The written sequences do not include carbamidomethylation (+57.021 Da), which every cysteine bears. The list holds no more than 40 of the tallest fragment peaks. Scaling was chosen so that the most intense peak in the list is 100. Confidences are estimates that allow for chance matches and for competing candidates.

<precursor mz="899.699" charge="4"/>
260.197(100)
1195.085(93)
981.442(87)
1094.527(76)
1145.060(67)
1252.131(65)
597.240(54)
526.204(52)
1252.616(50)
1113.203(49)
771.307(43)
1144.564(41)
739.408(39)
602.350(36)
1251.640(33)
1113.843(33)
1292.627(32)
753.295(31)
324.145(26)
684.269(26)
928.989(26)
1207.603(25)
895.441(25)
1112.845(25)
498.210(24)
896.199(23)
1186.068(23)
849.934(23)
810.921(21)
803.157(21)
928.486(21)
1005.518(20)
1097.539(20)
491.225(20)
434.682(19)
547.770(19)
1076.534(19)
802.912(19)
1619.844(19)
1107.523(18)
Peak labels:
260.197  y2
324.145  internal WH
434.682  b8^2
491.225  b9^2
498.210  a4
526.204  b4
547.770  b10^2
597.240  b5
602.350  y6
684.269  b6
739.408  y7
753.295  b7-18
771.307  b7
895.441  p-17^4
928.486  y17^2
928.989  y17^2+i
981.442  b9
1005.518  y9
1076.534  y10
1094.527  b10
1144.564  y21^2
1145.060  y21^2+i
1186.068  y22-18^2
1195.085  y22^2
1207.603  b11
1251.640  y23^2
1252.131  y23^2+i
1292.627  y12
1619.844  y15
Hits:
* SDWHASSPLLITSDTEHVTLLSEAEHHGIGDLK, probability 99%
Modifications: none
Chemical formula: C157H243N43O54
Backbone bonds with an ion: 17 of 32
Protein: Treslin (TICRR, Q7Z2Z1)
Organism: Homo sapiens
Precursor neutral mass: 3594.767 Da
Order not shown by the fragments: S1-H4, S13-E16, H17-V18, T19-L21, S22-E23, E25-H26, G28-D31, L32-K33

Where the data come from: This one is from Homo sapiens. Sample conditions: strain: LoVo. Enzyme used for proteolysis: trypsin. Note that fragmentation was by HCD.